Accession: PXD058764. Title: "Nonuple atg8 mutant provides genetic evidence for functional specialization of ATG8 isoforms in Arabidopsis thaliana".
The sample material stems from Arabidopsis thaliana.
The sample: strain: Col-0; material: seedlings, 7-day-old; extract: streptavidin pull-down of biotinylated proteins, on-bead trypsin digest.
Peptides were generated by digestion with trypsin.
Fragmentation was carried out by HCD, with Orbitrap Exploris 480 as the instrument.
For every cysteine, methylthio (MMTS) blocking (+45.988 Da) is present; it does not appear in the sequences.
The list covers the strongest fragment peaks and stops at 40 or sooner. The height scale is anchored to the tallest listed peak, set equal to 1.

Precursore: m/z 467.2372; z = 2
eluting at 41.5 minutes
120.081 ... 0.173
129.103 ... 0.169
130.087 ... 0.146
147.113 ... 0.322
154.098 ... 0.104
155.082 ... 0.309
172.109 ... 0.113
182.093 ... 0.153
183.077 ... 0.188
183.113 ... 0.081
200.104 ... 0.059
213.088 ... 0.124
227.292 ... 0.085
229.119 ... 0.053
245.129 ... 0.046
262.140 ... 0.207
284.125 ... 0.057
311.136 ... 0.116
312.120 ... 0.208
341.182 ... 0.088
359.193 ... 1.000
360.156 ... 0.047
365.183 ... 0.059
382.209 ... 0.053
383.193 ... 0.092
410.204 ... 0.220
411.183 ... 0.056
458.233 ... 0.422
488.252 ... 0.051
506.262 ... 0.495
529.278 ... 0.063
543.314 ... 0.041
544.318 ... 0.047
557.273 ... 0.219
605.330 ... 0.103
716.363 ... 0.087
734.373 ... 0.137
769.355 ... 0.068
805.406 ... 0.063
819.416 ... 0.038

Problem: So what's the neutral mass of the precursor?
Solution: The m/z less the proton mass (1.00728), all multiplied by 2, is 932.460 Da.

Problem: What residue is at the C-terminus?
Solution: K, that is, lysine.

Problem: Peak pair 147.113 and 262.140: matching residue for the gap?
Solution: For a gap of 115.027, the match is aspartate (D), with residue mass 115.027.

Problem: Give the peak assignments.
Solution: y3 at 359.193 | y4 at 506.262 | parent-H2O²⁺ at 458.233 | y1 at 147.113 | b4-H2O at 410.204 | b5-H2O at 557.273 | b3-NH3 at 312.120 | y2 at 262.140 | b2-NH3 at 183.077 | imm F at 120.081 | y1-H2O at 129.103 | b2-H2O at 182.093 | y1-NH3 at 130.087 | y6 at 734.373 | internal PD at 213.088 | b3-H2O at 311.136 | a2 at 172.109 | y5 at 605.330 | y3-H2O at 341.182 | y6-H2O at 716.363 | b7-H2O at 769.355 | y7 at 805.406 | b2 at 200.104 | internal EV at 229.119 | y4-H2O at 488.252 | internal FPD at 360.156 | internal FP at 245.129

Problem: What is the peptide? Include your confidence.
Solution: QAEVFPDK
Confidence in the match: confident